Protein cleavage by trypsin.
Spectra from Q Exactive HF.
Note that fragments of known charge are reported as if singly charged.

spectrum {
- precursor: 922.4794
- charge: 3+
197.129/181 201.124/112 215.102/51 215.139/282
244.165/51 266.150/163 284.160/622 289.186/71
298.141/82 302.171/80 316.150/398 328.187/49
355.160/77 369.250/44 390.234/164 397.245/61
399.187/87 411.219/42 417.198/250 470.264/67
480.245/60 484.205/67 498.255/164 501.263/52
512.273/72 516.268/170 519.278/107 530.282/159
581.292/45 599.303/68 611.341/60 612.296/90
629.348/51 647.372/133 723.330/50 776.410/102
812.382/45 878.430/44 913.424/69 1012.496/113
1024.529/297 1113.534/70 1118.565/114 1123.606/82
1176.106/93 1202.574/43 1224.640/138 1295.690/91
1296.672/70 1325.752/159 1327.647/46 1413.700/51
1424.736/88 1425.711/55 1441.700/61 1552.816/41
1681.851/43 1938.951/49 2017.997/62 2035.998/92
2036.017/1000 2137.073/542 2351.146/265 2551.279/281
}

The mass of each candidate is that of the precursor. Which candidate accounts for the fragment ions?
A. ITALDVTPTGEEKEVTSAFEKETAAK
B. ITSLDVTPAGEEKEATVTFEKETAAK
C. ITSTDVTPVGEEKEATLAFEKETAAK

Choice B, ITSLDVTPAGEEKEATVTFEKETAAK. Count of matched b and y ions: 7 for A, 23 for B and 9 for C.

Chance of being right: 90%
Peak labels: 197.129 = b2-H2O+, 201.124 = y2-NH3+, 215.102 = internal DV, 215.139 = b2+, 284.160 = b3-H2O+, 289.186 = y3+, 298.141 = internal SLD-H2O, 302.171 = b3+, 316.150 = internal SLD, 328.187 = internal LDV, 355.160 = internal PAGE, 390.234 = y4+, 397.245 = b4-H2O+, 417.198 = internal TSLD, 484.205 = internal PAGEE, 501.263 = y5-H2O+, 512.273 = b5-H2O+, 519.278 = y5+, 530.282 = b5+, 611.341 = b6-H2O+, 612.296 = internal PAGEEK, 629.348 = b6+, 647.372 = y6+, 776.410 = y7+, 1024.529 = y9+, 1118.565 = y21++, 1123.606 = y10+, 1176.106 = y22++, 1224.640 = y11+, 1295.690 = y12+, 1424.736 = y13+, 1552.816 = y14+, 1681.851 = y15+, 1938.951 = y18+, 2017.997 = y19-H2O+, 2036.017 = y19+, 2137.073 = y20+, 2351.146 = y22+, 2551.279 = y24+